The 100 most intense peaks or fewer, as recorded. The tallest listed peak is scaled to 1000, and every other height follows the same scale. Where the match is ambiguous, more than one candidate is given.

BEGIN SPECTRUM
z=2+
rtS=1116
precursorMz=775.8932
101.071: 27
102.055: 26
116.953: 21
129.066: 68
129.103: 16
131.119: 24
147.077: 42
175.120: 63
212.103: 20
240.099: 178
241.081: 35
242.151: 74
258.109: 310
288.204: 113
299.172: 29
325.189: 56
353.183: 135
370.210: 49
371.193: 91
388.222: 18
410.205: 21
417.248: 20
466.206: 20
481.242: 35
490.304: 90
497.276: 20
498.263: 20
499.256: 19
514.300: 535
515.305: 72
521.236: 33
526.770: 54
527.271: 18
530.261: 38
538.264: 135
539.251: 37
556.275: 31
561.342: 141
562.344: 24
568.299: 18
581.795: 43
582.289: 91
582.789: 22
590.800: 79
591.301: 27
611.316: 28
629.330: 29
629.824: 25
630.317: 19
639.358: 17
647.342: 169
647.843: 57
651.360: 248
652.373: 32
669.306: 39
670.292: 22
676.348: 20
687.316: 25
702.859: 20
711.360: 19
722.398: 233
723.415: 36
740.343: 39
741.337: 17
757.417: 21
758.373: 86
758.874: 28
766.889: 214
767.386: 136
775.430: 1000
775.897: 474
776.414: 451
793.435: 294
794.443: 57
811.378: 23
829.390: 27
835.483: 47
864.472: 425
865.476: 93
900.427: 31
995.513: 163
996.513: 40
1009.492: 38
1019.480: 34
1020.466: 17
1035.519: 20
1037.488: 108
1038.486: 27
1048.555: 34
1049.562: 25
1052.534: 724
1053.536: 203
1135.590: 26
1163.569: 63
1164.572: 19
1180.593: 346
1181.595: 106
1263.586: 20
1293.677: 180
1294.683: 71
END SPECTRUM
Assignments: 101.07 -> Imm-Q | 102.06 -> a1 | 175.12 -> y1 | 240.10 -> b2-H2O | 241.08 -> b2-NH3 | 242.15 -> internal-QL | 258.11 -> b2 | 288.20 -> y2 | 299.17 -> internal-LQG | 353.18 -> b3-H2O | 370.21 -> internal-QLQ | 371.19 -> b3 | 417.25 -> y3 | 481.24 -> b4-H2O | 497.28 -> y4-NH3 | 498.26 -> y9++ | 499.26 -> b4 | 514.30 -> y4 | 515.31 -> y4 M+1 | 526.77 -> y10++ | 527.27 -> y10++ M+1 | 538.26 -> b5-H2O | 539.25 -> b5-NH3 | 556.28 -> b5 | 581.80 -> y11-H2O++ | 582.29 -> y11-NH3++ | 582.79 -> y11-NH3++ M+1 | 590.80 -> y11++ | 591.30 -> y11++ M+1 | 647.34 -> y12++ | 647.84 -> y12++ M+1 | 651.36 -> y5 | 669.31 -> b6-H2O | 670.29 -> b6-NH3 | 687.32 -> b6 | 702.86 -> y13-NH3++ | 722.40 -> y6 | 740.34 -> b7-H2O | 766.89 -> precursor-H2O++ | 767.39 -> precursor-H2O++ M+1 | 775.90 -> precursor++ | 793.44 -> y7 | 794.44 -> y7 M+1 | 811.38 -> b8-H2O | 829.39 -> b8 | 864.47 -> y8 | 865.48 -> y8 M+1 | 900.43 -> b9 | 995.51 -> y9 | 996.51 -> y9 M+1 | 1009.49 -> a10 | 1019.48 -> b10-H2O | 1020.47 -> b10-NH3 | 1037.49 -> b10 | 1038.49 -> b10 M+1 | 1052.53 -> y10 | 1053.54 -> y10 M+1 | 1163.57 -> y11-NH3 | 1164.57 -> y11-NH3 M+1 | 1180.59 -> y11 | 1181.60 -> y11 M+1 | 1263.59 -> b12 | 1293.68 -> y12 | 1294.68 -> y12 M+1
Peptide: EQLQGMAAAHPELR
Conf.: very high
Other contenders: n/a
Elemental formula: C65H107N21O21S
Error: +3.1 ppm
Explained intensity: 73%
Protein match: phosphoenolpyruvate--glycerone phosphotransferase (DVU_0979, Q72DF0)
Residues whose order the peaks leave open: E1-Q2

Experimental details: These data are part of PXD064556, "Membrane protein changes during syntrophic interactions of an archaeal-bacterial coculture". Species in the dataset: Nitratidesulfovibrio vulgaris str. Hildenborough and Methanococcus maripaludis S2. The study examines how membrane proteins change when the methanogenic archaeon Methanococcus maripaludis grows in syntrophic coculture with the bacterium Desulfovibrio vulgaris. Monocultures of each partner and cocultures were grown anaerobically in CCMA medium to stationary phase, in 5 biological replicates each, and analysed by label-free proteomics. Sample details: material: whole cells; medium: CCMA medium, anaerobic, 37 °C; time: stationary phase. Digestion protease: trypsin. Acquisition details: instrument Orbitrap Exploris 480, fragmentation HCD.